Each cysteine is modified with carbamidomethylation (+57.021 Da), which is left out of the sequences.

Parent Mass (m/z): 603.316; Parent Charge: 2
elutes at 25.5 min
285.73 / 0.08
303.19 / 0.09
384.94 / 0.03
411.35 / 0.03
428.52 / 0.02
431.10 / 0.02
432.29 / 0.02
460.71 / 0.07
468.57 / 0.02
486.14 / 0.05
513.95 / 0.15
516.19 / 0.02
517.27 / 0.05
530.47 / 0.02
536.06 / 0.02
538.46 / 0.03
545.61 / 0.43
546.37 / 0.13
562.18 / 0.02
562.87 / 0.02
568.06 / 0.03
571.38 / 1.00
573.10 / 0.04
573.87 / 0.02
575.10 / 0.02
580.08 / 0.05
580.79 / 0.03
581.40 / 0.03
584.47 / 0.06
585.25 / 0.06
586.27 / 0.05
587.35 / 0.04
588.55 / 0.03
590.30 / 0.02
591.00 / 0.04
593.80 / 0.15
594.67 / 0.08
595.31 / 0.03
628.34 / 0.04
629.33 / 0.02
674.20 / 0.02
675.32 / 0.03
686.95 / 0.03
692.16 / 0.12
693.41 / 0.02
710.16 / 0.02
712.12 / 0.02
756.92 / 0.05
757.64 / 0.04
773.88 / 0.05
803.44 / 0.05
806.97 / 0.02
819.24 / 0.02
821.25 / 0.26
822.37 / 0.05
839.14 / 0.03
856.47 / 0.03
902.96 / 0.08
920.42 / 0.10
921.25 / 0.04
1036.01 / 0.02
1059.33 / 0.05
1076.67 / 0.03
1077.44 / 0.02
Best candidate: DGLVEM[+15.9949]IERK (0.99)
Chemical formula: C50H88N14O18S | Calculated monoisotopic mass: 1204.6122 Da | Explained intensity: 33% | Bond coverage: 6 of 9 | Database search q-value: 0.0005 | Protein match: Fe-S cluster assembly protein SufD (C8U37_1127, A0A2T5IIV9) | Organism: Trichococcus patagoniensis | Observed mass: 1204.617 Da | Residues whose order the peaks leave open: G2-L3, M6-E8
Fragment annotation: b3 = 285.73; y2 = 303.19; b4 = 384.94; b5 = 513.95; y9^2+ = 545.61; y5-18 = 674.20; y5 = 692.16; y6 = 821.25; y6 iso1 = 822.37; y7 = 920.42; y7 iso1 = 921.25; b9 = 1059.33

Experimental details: Source organism: Trichococcus patagoniensis. Sample conditions: strain: DSM 18806T; material: cells; treatment: growth at 30 °C; extract: French press lysate, in-gel tryptic digest; fraction: gel slice b. Proteolysis: trypsin. Acquisition details: instrument LTQ Orbitrap, fragmentation CID. Low-resolution MS/MS; allow 0.5 m/z on fragment masses.